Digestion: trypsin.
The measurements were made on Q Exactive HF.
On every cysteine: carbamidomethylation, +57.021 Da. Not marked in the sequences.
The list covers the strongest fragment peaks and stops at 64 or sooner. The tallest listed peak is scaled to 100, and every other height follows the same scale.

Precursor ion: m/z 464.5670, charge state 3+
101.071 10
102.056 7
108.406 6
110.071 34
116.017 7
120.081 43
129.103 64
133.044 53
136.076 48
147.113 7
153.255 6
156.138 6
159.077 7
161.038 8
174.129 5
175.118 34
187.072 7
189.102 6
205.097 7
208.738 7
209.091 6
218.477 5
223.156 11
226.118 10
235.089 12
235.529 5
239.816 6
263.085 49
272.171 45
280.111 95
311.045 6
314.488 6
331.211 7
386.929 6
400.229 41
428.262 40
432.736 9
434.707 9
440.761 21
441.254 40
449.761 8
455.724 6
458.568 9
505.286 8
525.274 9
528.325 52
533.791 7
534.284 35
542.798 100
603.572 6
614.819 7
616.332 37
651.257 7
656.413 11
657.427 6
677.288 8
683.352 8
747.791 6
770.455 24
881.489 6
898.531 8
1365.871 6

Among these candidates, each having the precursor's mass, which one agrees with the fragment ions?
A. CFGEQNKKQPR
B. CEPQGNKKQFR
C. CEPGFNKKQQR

Answer: A
b and y ions with a match: 10 for A, 2 for B and 2 for C.

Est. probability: 0.99
Labelled peaks: 175.12 = y1 | 272.17 = y2 | 400.23 = y3 | 528.33 = y4 | 656.41 = y5 | 770.46 = y6 | 898.53 = y7 | 449.76 = y7^2 | 542.80 = y9^2 | 616.33 = y10^2 | 881.49 = y7-NH3 | 441.25 = y7-NH3^2 | 505.29 = y8-H2O^2 | 533.79 = y9-H2O^2 | 534.28 = y9-NH3^2 | 133.04 = a1 | 280.11 = a2 | 458.57 = p-H2O^3 | 159.08 = internal-GE-CO | 187.07 = internal-GE | 205.10 = internal-FG | 226.12 = internal-QP | 101.07 = imm. Q | 102.06 = imm. E | 120.08 = imm. F